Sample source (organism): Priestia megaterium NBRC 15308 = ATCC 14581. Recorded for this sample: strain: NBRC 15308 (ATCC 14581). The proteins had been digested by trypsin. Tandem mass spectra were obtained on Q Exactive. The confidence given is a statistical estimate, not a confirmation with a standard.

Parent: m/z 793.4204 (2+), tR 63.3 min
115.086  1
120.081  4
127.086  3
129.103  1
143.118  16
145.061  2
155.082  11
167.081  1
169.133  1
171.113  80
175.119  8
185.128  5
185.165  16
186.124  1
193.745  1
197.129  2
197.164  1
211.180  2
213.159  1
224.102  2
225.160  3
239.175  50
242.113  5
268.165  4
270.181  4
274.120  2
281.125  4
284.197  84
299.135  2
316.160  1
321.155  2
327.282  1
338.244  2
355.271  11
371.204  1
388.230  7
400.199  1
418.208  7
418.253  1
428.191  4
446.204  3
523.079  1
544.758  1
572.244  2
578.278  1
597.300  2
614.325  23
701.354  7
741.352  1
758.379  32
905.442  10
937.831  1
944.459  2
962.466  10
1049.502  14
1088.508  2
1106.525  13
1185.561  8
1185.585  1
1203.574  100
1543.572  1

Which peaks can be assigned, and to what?
120.081 (immonium F); 127.086 (PG-CO internal); 143.118 (a_2); 145.061 (GS internal); 155.082 (PG internal); 169.133 (VP-CO internal); 171.113 (b_2); 175.119 (y_1); 185.128 (AL internal); 185.165 (LV-CO internal); 197.129 (VP internal); 213.159 (LV internal); 224.102 (PGS-H2O internal); 242.113 (PGS internal); 284.197 (b_3); 299.135 (PGSG internal); 371.204 (y_3-NH3); 388.230 (y_3); 446.204 (PGSGF internal); 544.758 (y_11-H2O^2+); 597.300 (y_5-NH3); 614.325 (y_5); 701.354 (y_6); 741.352 (y_7-NH3); 758.379 (y_7); 905.442 (y_8); 944.459 (y_9-H2O); 962.466 (y_9); 1049.502 (y_10); 1088.508 (y_11-H2O); 1106.525 (y_11); 1185.561 (y_12-H2O); 1203.574 (y_12)

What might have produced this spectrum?
VALVPGSGFGSPENVR 99%

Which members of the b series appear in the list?
b2 and b3.